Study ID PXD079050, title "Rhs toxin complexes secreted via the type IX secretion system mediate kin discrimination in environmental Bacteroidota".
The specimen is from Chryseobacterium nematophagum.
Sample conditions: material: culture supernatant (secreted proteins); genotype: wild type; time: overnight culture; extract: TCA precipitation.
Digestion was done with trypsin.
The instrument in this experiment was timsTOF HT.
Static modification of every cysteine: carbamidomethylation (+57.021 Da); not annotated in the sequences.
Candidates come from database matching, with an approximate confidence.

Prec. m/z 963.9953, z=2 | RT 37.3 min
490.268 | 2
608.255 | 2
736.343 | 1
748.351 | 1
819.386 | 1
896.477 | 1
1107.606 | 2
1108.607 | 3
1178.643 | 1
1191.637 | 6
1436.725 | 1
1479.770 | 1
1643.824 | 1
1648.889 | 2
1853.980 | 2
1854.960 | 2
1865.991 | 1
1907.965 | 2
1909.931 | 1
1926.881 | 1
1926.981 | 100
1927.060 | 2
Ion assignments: 1926.981 = precursor; 1191.637 = y10; 608.255 = b5; 1479.770 = y12; 736.343 = b6
Top hit: GNLYCKPSVTIEIYNR (60%)